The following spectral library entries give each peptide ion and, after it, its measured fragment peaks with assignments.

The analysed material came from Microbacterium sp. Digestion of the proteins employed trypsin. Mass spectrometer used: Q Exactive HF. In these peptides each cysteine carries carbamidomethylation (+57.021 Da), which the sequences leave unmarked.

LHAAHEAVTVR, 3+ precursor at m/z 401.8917
84.045 274 imm. E-H2O
86.097 812 imm. L/I
102.056 616 imm. E
110.072 999 imm. H
140.071 263
166.061 164
175.119 924 y1
185.092 144
203.103 875
209.103 500 int. HA
223.154 146 a2
231.098 220
234.122 160
251.150 548 b2
273.623 148
280.140 157 int. HAA
302.561 172
322.192 150 b3
358.208 158 y3-NH3
375.236 222 y3
451.247 187
474.304 548 y4
486.765 290
545.339 783 y5
674.385 656 y6
Chance of being right: 99%

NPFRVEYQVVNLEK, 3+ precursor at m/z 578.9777
136.075 999 imm. Y
147.113 249 y1
214.120 169 int. VN
258.144 154 y2-H2O
292.128 175 int. YQ
389.238 167 y3
503.277 404 y4
602.349 791 y5
667.317 207
701.416 723 y6
726.353 172 b6-NH3
743.388 262 b6
872.523 178
906.445 171 b7
1017.462 149 b8-NH3
Chance of being right: 99%